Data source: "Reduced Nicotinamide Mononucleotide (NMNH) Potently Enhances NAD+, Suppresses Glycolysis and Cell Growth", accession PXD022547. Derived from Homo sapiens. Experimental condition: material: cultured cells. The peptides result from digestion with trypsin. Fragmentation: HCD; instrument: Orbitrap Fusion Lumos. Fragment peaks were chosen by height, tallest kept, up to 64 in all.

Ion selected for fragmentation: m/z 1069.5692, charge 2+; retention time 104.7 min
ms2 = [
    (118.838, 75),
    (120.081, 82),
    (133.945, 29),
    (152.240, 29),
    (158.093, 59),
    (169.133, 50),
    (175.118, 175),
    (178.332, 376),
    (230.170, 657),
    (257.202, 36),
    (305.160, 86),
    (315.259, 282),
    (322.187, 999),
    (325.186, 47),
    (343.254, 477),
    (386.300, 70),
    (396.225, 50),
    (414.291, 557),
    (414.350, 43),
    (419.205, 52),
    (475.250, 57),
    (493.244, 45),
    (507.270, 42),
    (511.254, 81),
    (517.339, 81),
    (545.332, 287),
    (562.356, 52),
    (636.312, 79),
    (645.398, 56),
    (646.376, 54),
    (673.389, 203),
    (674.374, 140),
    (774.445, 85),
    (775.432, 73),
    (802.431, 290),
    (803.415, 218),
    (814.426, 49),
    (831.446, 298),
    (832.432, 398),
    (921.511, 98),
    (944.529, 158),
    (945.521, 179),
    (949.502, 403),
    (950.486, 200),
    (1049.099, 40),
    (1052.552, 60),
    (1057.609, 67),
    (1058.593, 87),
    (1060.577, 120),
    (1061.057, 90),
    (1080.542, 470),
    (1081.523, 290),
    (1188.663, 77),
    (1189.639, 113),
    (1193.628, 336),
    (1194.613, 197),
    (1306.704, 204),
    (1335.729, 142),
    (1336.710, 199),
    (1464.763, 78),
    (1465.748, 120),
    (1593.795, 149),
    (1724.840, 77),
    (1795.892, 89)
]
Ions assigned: y1+ +R at 175.12; y2+ +F at 322.19; y6+ at 636.31; y8+ +PV at 832.43; y9+ +L at 945.52; y10+ +I at 1058.59; y11+ +M at 1189.64; y12+ +F at 1336.71; y13+ +E at 1465.75; y14+ +Q at 1593.80; y15+ +M at 1724.84; y16+ +A at 1795.89; b1+ +[+229.1629]-L at 343.25; b2+ +A at 414.29; b3+ +M at 545.33; b4+ +Q at 673.39; b5+ +E at 802.43; b6+ +F at 949.50; b7+ +M at 1080.54; b8+ +I at 1193.63; b9+ +L at 1306.70; y1-NH3+ at 158.09; y2-NH3+ at 305.16; y3-H2O+ at 419.21; a1+ at 315.26; a2+ at 386.30; a3+ at 517.34; a4+ at 645.40; a6+ at 921.51; a7+ at 1052.55; prec-H2O++ at 1060.58; prec-NH3++ at 1061.06; internal PVGA at 325.19; internal PVGAA at 396.23; internal PVGAAN[+0.9840] at 511.25; imm(F) at 120.08; cleaved tag at 230.17
Peptide call: [+229.1629]-LAMQEFMILPVGAAN[+0.9840]FR
Reliability: 65%